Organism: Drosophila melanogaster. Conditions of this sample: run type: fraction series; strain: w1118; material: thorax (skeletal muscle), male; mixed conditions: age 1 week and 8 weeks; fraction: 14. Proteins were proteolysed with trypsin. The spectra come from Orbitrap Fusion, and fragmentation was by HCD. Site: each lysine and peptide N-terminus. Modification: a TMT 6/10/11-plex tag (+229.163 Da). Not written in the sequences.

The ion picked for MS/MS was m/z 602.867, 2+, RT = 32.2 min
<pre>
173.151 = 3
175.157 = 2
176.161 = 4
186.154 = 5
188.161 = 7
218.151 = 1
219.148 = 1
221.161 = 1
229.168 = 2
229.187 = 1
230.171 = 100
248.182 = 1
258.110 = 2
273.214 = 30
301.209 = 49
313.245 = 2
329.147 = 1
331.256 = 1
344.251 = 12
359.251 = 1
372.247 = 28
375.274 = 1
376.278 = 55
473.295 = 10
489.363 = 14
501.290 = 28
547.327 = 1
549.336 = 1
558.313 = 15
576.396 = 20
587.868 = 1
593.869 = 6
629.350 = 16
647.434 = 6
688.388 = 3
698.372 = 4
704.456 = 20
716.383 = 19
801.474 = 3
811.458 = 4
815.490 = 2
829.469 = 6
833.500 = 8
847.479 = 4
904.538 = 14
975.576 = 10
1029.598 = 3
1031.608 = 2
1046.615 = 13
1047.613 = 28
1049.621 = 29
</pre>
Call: AAEGASIK (very high)
Chemical formula: C47[13C]8H95N11[15N]2O16 | Monoisotopic mass: 1203.7229 Da | Backbone bonds with an ion: 7 of 7 | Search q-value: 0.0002 | From protein: Vinculin (Vinc, O46037) | Neutral mass: 1203.719 Da
Peak annotations:
intact tag	230.17
y1+	376.28
b1+	301.21
a1+	273.21
b2+	372.25
b3+	501.29
y5+	704.46
y3+	576.40
b6+	716.38
b5+	629.35
b4+	558.31
y7+	904.54
y2+	489.36
a2+	344.25
a3+	473.30
y6+	833.50
b7+	829.47
precursor-H2O++	593.87
y4+	647.43
b7-H2O+	811.46
b6-H2O+	698.37
a6+	688.39
a7+	801.47
int(AEG)	258.11
y6-H2O+	815.49
y1-NH3+	359.25
int(AEGA)	329.15